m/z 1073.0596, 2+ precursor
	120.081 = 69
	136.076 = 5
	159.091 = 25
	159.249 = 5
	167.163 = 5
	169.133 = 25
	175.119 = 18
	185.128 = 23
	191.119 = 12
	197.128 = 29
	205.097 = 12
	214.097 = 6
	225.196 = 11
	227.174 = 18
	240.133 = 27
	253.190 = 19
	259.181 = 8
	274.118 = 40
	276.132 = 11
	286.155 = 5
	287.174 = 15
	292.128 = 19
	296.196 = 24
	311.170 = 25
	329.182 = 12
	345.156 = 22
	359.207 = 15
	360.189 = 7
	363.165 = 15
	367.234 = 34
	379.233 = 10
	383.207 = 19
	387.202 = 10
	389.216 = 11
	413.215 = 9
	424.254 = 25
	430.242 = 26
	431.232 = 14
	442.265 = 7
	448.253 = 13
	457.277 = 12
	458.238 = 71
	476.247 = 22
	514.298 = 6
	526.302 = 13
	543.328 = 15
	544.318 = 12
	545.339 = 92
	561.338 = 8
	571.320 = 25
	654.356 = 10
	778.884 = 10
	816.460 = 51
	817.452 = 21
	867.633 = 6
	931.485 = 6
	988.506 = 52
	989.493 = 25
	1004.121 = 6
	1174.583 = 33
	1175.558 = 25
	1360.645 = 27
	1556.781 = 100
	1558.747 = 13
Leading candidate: LAFGSIPVWWGN[+0.9840]GVDGSLIR
Posterior probability: 70%
Other candidates: IAFGSIPVWWGN[+0.9840]GVDGSLIR (25%)
Observed mass: 2144.105 Da
What each peak is (best match):
* 175.12 = y1
* 545.34 = y5
* 816.46 = y8
* 931.49 = y9
* 988.51 = y10
* 1174.58 = y11
* 1360.65 = y12
* 1556.78 = y14
* 778.88 = y14^2+
* 185.13 = b2
* 389.22 = b4
* 476.25 = b5
* 458.24 = b5-H2O
* 571.32 = b6-H2O
* 448.25 = a5
* 169.13 = int. PV-CO
* 197.13 = int. PV
* 205.10 = int. FG
* 227.17 = int. LI
* 274.12 = int. FGS-H2O
* 276.13 = int. AFG
* 286.16 = int. VW
* 292.13 = int. FGS
* 363.17 = int. AFGS
* 383.21 = int. PVW
* 120.08 = imm(F)
* 159.09 = imm(W)

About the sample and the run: For digestion, trypsin was used. MS used: Q Exactive. The software merged each recognised isotope cluster into one peak at charge 1.